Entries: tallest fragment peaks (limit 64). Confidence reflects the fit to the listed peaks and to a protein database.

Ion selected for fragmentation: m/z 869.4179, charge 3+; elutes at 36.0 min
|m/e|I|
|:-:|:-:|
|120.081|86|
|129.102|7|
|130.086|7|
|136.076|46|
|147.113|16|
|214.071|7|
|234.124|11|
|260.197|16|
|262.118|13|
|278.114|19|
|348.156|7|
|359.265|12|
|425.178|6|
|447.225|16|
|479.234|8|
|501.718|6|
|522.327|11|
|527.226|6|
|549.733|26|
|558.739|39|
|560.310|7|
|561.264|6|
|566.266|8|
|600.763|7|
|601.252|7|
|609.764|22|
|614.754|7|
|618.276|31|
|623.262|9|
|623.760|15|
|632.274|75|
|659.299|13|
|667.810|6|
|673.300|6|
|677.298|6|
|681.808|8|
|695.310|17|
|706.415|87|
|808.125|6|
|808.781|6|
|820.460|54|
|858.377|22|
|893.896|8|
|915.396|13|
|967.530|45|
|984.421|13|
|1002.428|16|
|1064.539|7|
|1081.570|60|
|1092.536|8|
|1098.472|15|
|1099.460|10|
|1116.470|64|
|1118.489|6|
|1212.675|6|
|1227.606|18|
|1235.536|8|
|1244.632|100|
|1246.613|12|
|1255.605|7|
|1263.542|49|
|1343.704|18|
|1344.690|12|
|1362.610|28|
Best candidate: LNNHSEYGSNFVYNFNPSYVIK
Posterior probability: 99%
Not ruled out: none
Mods: none; Formula: C120H168N30O36; Precursor error: +3.1 ppm; Share of listed intensity explained: 84%; Bonds covered: 17 of 21; Source protein: TonB-dependent receptor plug (Celly_0153, F0RGG3); Location: 383-404; Protein's organism: Cellulophaga lytica
Marked peaks: 1244.632: y(10) | 706.415: y(6) | 120.081: F immonium | 632.274: b(11)^2 | 1116.470: b(10) | 1081.570: y(9) | 820.460: y(7) | 1263.542: b(11) | 136.076: Y immonium | 967.530: y(8) | 558.739: b(10)^2 | 1362.610: b(12) | 549.733: b(10)-H2O^2 | 858.377: b(7) | 278.114: YN internal | 1227.606: y(10)-NH3 | 1343.704: y(11) | 695.310: b(6) | 1002.428: b(9) | 447.225: PSYV internal | 260.197: y(2) | 147.113: y(1) | 623.760: b(11)-NH3^2 | 262.118: NF internal | 984.421: b(9)-H2O | 915.396: b(8) | 359.265: y(3) | 234.124: NF-CO internal | 522.327: y(4) | 623.262: b(11)-H2O^2 | 479.234: b(4) | 893.896: b(15)^2 | 566.266: b(5) | 681.808: b(12)^2 | 560.310: PSYVI internal | 129.102: y(1)-H2O | 1064.539: y(9)-NH3 | 130.086: y(1)-NH3 | 348.156: b(6)^2 | 673.300: b(12)-NH3^2 | 501.718: b(9)^2 | 677.298: b(6)-H2O

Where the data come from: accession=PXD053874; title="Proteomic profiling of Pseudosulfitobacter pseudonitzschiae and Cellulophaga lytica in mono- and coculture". Species listed for the study: Cellulophaga lytica and Pseudosulfitobacter pseudonitzschiae. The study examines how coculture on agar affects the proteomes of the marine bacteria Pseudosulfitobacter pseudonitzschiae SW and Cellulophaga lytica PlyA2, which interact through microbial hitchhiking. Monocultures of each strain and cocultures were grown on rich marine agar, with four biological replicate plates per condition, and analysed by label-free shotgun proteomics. Conditions of this sample: material: cells from agar colonies; medium: RMAR agar (1.2% agar). Proteolytic enzyme: trypsin. Mass spectrometer: Orbitrap Exploris 480. Fragmentation method: HCD.